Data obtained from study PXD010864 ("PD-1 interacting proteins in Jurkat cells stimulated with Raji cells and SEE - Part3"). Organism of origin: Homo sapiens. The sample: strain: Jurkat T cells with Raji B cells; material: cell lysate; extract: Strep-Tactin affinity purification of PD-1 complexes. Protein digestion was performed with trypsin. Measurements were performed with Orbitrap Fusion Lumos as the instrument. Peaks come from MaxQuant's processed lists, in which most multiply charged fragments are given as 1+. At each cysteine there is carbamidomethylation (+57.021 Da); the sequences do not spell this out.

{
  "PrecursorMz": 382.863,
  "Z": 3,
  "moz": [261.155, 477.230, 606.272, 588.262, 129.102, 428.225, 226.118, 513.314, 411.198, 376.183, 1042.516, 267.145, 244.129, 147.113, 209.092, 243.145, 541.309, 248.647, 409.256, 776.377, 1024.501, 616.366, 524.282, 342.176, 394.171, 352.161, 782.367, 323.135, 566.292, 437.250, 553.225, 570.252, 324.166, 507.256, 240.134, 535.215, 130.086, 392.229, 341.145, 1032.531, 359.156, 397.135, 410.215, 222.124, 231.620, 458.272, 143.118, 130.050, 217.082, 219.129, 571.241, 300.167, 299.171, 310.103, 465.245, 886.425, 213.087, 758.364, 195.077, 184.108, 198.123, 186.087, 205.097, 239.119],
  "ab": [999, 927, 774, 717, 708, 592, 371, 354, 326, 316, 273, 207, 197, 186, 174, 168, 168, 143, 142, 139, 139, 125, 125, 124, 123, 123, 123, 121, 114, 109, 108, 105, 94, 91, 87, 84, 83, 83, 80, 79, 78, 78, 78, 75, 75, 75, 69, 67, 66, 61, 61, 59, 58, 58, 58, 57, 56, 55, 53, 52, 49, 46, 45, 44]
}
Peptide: NKQGLETDNK, probability 0.99
Modified residues: none; Chemical formula: C46H79N15O19; Share of listed intensity explained: 67%; Species: Homo sapiens; Order taken from the database: none
Fragment assignments: y1-H2O 129.102 | y1-NH3 130.086 | y1 147.113 | int(QG) 186.087 | int(TD) 217.082 | b2-NH3 226.118 | y4++ 239.119 | b2 243.145 | y2-NH3 244.129 | y2 261.155 | int(QGL) 299.171 | y3-NH3 359.156 | y3 376.183 | b4-H2O 410.215 | b4-NH3 411.198 | b4 428.225 | y4 477.230 | a5 513.314 | b5-NH3 524.282 | b5 541.309 | y5-H2O 588.262 | y5 606.272 | y7-H2O 758.364 | y7 776.377 | b8 886.425 | y9 1032.531